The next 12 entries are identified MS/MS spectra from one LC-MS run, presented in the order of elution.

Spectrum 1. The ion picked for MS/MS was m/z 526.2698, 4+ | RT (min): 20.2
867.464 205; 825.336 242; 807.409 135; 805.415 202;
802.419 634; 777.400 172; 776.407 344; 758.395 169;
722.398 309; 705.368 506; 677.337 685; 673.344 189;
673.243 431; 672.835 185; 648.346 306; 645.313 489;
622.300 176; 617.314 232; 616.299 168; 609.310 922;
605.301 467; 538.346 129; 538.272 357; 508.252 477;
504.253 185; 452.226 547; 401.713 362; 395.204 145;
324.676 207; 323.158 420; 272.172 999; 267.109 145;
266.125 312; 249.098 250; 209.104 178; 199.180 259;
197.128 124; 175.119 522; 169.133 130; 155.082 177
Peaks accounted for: 272.17 (y2), 609.31 (y5), 175.12 (y1), 705.37 (y6-NH3), 645.31 (b5), 508.25 (b4), 323.16 (b5++), 538.27 (y4), 266.13 (b2), 722.40 (y6), 249.10 (b2-NH3), 617.31 (a5), 672.84 (y11++), 209.10 (AH internal), 622.30 (b10++), 758.40 (b6), 616.30 (y10++), 267.11 (EH internal)
Possible identities:
* HQLEHILNEEHIAHEPR (0.99)
Modifications: none | Explained intensity: 52% | Backbone bonds with an ion: 11 of 16 | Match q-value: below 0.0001

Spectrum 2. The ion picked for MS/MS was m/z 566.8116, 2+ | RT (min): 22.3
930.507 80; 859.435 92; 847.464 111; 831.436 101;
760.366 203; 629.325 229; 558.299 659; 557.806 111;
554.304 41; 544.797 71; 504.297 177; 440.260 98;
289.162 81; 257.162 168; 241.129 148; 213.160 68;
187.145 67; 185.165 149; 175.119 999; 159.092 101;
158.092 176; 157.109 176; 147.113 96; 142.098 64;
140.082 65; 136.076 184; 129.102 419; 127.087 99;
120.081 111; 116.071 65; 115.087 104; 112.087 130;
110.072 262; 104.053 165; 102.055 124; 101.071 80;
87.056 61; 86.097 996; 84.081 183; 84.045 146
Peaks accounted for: 175.12 (y1), 86.10 (immonium L/I), 558.30 (prec-NH3++), 629.33 (b5), 760.37 (b6), 504.30 (y4), 157.11 (y1-H2O), 158.09 (y1-NH3), 257.16 (y2-NH3), 104.05 (immonium M), 84.05 (immonium E-H2O), 112.09 (immonium R-NH3), 102.06 (immonium E), 847.46 (y7), 557.81 (prec-H2O++), 831.44 (a7), 859.44 (b7)
Possible identities:
* RETLEMVVR (0.99)
Modifications: none | Explained intensity: 64% | Backbone bonds with an ion: 5 of 8 | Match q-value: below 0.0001

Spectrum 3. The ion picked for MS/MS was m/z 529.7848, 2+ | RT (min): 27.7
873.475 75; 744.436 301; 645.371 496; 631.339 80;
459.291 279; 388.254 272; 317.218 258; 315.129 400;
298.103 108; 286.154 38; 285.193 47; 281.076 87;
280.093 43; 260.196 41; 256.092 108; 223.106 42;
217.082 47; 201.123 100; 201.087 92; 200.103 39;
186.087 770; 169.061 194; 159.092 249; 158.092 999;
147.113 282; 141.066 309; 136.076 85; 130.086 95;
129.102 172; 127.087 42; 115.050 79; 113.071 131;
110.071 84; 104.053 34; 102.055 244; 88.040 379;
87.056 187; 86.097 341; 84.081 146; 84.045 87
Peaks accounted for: 158.09 (a2), 186.09 (b2), 645.37 (y6), 315.13 (b3), 86.10 (immonium L/I), 744.44 (y7), 147.11 (y1), 459.29 (y5), 388.25 (y4), 317.22 (y3), 159.09 (immonium W), 102.06 (immonium E), 169.06 (b2-NH3), 87.06 (a1), 129.10 (y1-H2O), 84.08 (immonium K-NH3), 298.10 (b3-NH3), 130.09 (y1-NH3), 201.09 (AE internal), 84.05 (immonium E-H2O), 873.48 (y8), 260.20 (y2), 200.10 (AAG internal), 286.15 (VW internal)
Possible identities:
* NAEVWAAGLK (0.99)
Modifications: none | Explained intensity: 78% | Backbone bonds with an ion: 8 of 9 | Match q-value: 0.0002

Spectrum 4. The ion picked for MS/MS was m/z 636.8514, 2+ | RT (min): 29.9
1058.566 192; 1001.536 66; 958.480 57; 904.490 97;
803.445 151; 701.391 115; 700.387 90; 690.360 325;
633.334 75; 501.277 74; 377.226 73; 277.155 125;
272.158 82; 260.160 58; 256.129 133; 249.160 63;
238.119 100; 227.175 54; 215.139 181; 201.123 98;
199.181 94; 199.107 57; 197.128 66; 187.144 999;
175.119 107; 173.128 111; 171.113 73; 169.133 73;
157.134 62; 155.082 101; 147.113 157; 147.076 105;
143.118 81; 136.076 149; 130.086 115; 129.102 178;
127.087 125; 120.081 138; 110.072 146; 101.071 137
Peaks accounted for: 187.14 (a2), 690.36 (y6), 1058.57 (y10), 215.14 (b2), 129.10 (y1-H2O), 147.11 (y1), 803.45 (y7), 101.07 (immonium Q), 256.13 (GPT internal), 127.09 (GP-CO internal), 130.09 (y1-NH3), 155.08 (GP internal), 238.12 (GPT-H2O internal), 904.49 (y8), 272.16 (b3), 143.12 (IG-CO internal), 633.33 (y5), 501.28 (y9++), 171.11 (IG internal), 197.13 (b2-H2O), 1001.54 (y9), 199.11 (PT internal)
Possible identities:
* TIGPTLGMQNIK (0.99)
Modifications: none | Explained intensity: 67% | Backbone bonds with an ion: 7 of 11 | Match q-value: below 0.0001

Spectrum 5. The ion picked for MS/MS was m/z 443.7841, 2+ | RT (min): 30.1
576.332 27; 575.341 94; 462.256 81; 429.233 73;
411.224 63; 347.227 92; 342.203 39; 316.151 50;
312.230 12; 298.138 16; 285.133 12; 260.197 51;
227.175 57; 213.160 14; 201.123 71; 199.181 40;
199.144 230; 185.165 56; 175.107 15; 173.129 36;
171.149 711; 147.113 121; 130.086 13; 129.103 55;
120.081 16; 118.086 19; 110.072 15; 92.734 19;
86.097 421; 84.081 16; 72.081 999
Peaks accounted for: 72.08 (immonium V), 171.15 (a2), 86.10 (immonium L/I), 199.14 (b2), 147.11 (y1), 575.34 (y5), 347.23 (y3), 462.26 (y4), 429.23 (ILDS internal), 201.12 (SI internal), 227.18 (IL internal), 185.17 (VI-CO internal), 129.10 (y1-H2O), 260.20 (y2), 316.15 (LDS internal), 199.18 (IL-CO internal), 342.20 (ILD internal), 173.13 (SI-CO internal), 84.08 (immonium K-NH3), 298.14 (LDS-H2O internal), 213.16 (VI internal), 130.09 (y1-NH3), 312.23 (b3)
Possible identities:
* VVILDSIK (0.99)
Modifications: none | Explained intensity: 95% | Backbone bonds with an ion: 6 of 7 | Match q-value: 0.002

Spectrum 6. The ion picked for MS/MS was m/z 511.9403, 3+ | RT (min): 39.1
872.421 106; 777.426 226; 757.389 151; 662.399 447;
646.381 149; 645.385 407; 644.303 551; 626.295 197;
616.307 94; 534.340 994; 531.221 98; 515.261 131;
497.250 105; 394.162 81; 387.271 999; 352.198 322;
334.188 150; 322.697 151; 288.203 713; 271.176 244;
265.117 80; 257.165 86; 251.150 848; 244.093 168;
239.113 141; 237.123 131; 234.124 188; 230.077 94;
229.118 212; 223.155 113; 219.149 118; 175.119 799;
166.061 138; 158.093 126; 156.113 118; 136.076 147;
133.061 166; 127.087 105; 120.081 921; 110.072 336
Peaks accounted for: 387.27 (y3), 534.34 (y4), 120.08 (immonium F), 251.15 (b2), 175.12 (y1), 288.20 (y2), 644.30 (b5), 662.40 (y5), 110.07 (immonium H), 352.20 (b3), 271.18 (y2-NH3), 777.43 (y6), 229.12 (LD internal), 626.30 (b5-H2O), 244.09 (DQ internal), 757.39 (b6), 334.19 (b3-H2O), 136.08 (immonium Y), 239.11 (HT internal), 515.26 (b4), 237.12 (TY-CO internal), 158.09 (y1-NH3), 223.16 (a2), 872.42 (b7), 497.25 (b4-H2O), 531.22 (HTYE internal), 616.31 (a5), 394.16 (TYE internal), 265.12 (TY internal)
Possible identities:
* LHTYELDQFVLR (0.99)
Modifications: none | Explained intensity: 85% | Backbone bonds with an ion: 10 of 11 | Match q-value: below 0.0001 | Protein: DNA phosphorothioation-dependent restriction protein DptF (dptF, E2D683)

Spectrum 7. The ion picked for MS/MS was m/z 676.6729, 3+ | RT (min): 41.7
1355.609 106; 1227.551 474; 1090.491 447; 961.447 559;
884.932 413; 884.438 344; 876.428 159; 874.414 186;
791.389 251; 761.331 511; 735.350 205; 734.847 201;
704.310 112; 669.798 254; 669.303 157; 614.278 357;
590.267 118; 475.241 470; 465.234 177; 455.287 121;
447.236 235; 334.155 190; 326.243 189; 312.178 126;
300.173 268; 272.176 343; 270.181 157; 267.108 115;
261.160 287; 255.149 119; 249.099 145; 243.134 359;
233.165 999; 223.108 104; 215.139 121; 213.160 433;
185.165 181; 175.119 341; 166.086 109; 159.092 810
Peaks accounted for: 233.17 (a2), 159.09 (immonium W), 961.45 (y8), 761.33 (y6), 1227.55 (y10), 475.24 (y3), 1090.49 (y9), 884.93 (y14++ iso1), 614.28 (y10++), 884.44 (y14++), 272.18 (WL-CO internal), 175.12 (y1), 261.16 (b2), 300.17 (WL internal), 669.80 (y11-NH3++), 791.39 (y13++), 447.24 (b3), 735.35 (y12++ iso1), 734.85 (y12++), 334.16 (FW internal), 874.41 (y7), 669.30 (y11-H2O++), 249.10 (HE-H2O internal), 312.18 (y2), 590.27 (y4), 267.11 (HE internal), 704.31 (y5), 1355.61 (y11)
Possible identities:
* LFWLLQHESLGNDYHR (0.99)
Modifications: none | Explained intensity: 80% | Backbone bonds with an ion: 14 of 15 | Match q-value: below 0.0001 | Protein: DNA phosphorothioation-dependent restriction protein DptF (dptF, E2D683)

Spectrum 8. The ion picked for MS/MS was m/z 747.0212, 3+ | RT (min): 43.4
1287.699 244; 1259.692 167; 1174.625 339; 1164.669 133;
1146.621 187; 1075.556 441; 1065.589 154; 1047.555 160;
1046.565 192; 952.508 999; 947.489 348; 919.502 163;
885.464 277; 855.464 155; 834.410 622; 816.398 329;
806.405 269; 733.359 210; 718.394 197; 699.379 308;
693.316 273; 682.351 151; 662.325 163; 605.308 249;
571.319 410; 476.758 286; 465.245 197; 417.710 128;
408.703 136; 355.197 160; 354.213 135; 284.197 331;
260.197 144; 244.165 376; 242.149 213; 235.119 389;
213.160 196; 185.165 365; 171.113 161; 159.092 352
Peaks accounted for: 571.32 (y5), 244.17 (y2), 185.17 (a2), 159.09 (immonium W), 699.38 (y6), 885.46 (y7), 213.16 (b2), 355.20 (y3-NH3), 682.35 (y6-NH3), 354.21 (y3-H2O)
Possible identities:
* VLETTMQMYEQWQAQQPK (0.90)
Modifications: none | Explained intensity: 25% | Backbone bonds with an ion: 5 of 17 | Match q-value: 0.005
Likely interfering peptide: RGDYLGATIQVIPHITDEIK [z=3] - 260.20 (y2), 605.31 (b5), 662.33 (b6), 718.39 (y6), 733.36 (b7), 834.41 (b8), 855.46 (y7), 947.49 (b9), 952.51 (y8), 1065.59 (y9), 1075.56 (b10), 1164.67 (y10), 1174.63 (b11), 1287.70 (b12)

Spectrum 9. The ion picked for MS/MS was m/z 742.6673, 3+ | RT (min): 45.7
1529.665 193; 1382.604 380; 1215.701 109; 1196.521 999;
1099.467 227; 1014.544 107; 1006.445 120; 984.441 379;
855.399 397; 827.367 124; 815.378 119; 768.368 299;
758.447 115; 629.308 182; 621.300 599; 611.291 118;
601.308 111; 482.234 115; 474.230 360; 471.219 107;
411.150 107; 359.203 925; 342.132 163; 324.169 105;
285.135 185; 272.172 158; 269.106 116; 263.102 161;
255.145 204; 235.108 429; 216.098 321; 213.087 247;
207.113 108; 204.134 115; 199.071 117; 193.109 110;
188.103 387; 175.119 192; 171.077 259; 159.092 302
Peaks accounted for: 1196.52 (y10), 359.20 (y3), 621.30 (y5), 235.11 (SF internal), 855.40 (y7), 188.10 (a2), 1382.60 (y11), 984.44 (y8), 474.23 (y4), 216.10 (b2), 159.09 (immonium W), 768.37 (y6), 213.09 (PD internal), 1099.47 (y9), 255.15 (y2-NH3), 1529.67 (y12), 175.12 (y1), 285.14 (HF internal), 342.13 (PDE internal), 263.10 (FD internal), 272.17 (y2), 827.37 (b8-NH3), 199.07 (b2-NH3), 207.11 (SF-CO internal), 324.17 (SVH internal)
Possible identities:
* NTGTSVHFWPDESFFDSPR (0.99)
Modifications: none | Explained intensity: 81% | Backbone bonds with an ion: 13 of 18 | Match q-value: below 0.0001

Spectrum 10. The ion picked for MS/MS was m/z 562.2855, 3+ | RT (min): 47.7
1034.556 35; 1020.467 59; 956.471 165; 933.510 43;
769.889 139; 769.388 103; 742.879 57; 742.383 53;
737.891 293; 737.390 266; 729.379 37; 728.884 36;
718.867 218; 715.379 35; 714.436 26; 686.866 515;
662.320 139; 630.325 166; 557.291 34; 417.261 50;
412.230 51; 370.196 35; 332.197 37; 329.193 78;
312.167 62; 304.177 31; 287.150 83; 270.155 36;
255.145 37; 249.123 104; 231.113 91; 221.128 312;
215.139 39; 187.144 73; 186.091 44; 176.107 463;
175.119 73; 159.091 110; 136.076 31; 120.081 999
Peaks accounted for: 120.08 (immonium F), 686.87 (y11-CH4SO++), 221.13 (a2), 737.89 (y12-CH4SO++ iso1), 737.39 (y12-CH4SO++), 718.87 (y11++), 956.47 (y8-CH4SO), 769.89 (y12++ iso1), 159.09 (immonium W), 249.12 (b2), 769.39 (y12++), 231.11 (b2-H2O), 329.19 (y3), 187.14 (TL-CO internal), 175.12 (y1), 312.17 (y3-NH3), 1020.47 (y8), 412.23 (y4-CH4SO), 417.26 (LFR internal), 215.14 (TL internal), 255.15 (y2-NH3), 304.18 (FR internal)
Possible identities:
* FTLFRPFNWM[Oxidation]GPR (0.99)
Modifications: oxidation on M10 | Explained intensity: 74% | Backbone bonds with an ion: 5 of 12 | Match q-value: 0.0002

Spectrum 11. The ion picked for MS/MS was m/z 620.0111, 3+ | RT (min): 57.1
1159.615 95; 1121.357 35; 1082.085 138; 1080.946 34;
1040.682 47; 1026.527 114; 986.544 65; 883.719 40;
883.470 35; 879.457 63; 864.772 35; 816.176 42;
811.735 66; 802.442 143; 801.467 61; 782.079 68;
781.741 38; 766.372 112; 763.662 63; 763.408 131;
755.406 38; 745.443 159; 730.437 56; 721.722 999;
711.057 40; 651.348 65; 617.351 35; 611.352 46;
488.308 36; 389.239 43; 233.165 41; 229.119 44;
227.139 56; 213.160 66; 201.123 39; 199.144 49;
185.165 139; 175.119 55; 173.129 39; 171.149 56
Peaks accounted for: 986.54 (y9), 801.47 (y7), 730.44 (y6), 229.12 (b2), 389.24 (y3), 201.12 (a2), 488.31 (y4), 617.35 (y5)
Possible identities:
* LDTATVASLGQALEVLEK (0.90)
Modifications: none | Explained intensity: 11% | Backbone bonds with an ion: 7 of 17 | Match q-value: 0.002

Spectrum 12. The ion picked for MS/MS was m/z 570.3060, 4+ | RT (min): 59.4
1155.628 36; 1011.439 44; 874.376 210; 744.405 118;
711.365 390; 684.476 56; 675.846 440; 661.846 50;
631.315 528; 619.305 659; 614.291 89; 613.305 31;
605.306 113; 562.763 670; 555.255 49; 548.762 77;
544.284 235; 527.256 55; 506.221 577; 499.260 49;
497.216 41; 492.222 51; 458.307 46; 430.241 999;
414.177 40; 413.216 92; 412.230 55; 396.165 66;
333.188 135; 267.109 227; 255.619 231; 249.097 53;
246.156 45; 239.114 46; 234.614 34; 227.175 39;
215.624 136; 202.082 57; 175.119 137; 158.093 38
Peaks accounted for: 430.24 (y4), 562.76 (b9++), 619.31 (b10++), 506.22 (b8++), 631.32 (y6), 675.85 (b11++), 711.37 (b12++), 544.28 (y5), 267.11 (b2), 874.38 (b7), 175.12 (y1), 215.62 (y4++), 333.19 (y3), 744.41 (y7), 413.22 (y4-NH3), 614.29 (y6-NH3), 396.17 (b3-H2O), 202.08 (SN internal), 412.23 (y4-H2O), 527.26 (y5-NH3), 249.10 (b2-H2O), 239.11 (a2), 246.16 (y2), 1011.44 (b8), 497.22 (b8-H2O++), 414.18 (b3), 227.18 (LL internal), 158.09 (y1-NH3), 613.31 (y6-H2O)
Possible identities:
* HEFMTVEHLLLALLSNPSAR (0.99)
Modifications: none | Explained intensity: 89% | Backbone bonds with an ion: 15 of 19 | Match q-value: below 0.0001

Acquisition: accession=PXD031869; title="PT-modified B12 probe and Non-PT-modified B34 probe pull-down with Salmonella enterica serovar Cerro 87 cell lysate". The origin of the sample is Salmonella enterica subsp. enterica serovar Cerro. Pull-down of proteins from Salmonella enterica serovar Cerro 87 lysate using biotinylated DNA probes with or without phosphorothioate (PT) modification. The design compares proteins bound to the PT-modified probe (B12) with those bound to the non-PT probe (B34), which has the same sequence. Experimental condition: strain: Cerro 87; material: cell lysate pull-down; medium: LB; treatment: PT-modified DNA probe B12 pull-down. Protein cleavage by trypsin. Instrument: Q Exactive.